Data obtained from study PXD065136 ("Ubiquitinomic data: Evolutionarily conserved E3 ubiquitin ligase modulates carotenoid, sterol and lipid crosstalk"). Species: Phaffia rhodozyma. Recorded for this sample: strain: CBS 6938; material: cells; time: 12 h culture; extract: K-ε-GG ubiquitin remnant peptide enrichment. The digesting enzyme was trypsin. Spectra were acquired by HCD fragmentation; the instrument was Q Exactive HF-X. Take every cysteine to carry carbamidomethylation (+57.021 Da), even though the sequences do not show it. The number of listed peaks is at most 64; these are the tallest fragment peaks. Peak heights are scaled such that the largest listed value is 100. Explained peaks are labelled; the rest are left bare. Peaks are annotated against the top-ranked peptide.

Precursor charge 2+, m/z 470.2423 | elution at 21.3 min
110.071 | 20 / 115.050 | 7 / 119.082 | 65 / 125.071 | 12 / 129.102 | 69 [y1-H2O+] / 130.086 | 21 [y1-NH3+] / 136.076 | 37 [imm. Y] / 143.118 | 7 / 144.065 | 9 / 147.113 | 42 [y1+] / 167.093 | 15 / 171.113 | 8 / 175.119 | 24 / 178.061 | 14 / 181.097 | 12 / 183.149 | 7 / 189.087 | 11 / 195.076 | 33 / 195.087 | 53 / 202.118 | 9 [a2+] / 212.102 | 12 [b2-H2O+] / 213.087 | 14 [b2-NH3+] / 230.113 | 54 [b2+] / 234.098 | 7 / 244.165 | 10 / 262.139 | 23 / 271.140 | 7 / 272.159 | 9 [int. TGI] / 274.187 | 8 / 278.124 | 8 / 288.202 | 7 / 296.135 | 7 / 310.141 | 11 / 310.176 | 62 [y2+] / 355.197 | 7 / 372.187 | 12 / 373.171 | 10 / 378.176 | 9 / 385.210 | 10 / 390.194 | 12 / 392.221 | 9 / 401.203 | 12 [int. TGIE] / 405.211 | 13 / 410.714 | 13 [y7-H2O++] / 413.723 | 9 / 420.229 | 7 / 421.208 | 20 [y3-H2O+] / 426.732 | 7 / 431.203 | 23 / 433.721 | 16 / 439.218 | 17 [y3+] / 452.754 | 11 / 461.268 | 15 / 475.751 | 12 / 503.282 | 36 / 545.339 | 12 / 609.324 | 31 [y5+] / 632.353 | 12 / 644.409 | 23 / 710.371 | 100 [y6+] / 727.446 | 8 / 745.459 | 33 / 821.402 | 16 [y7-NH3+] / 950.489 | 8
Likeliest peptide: TQTGIEYK - 99%
Modified residues: none
Monoisotopic mass: 938.4709 Da
Source protein: FKBP-type peptidyl-prolyl cis-trans isomerase (A0A0F7SVN6)
Residues: 70-77
Neutral mass: 938.470 Da
Residues the ladder does not order: T1-Q2, G4-I5
Likely interfering peptide: GHTVTGLVR/2 at m/z 470.27, with y1+ 175.119, b2+ 195.087, y2+ 274.187, b3+ 296.135, y5+ 545.339, y6+ 644.409, y7+ 745.459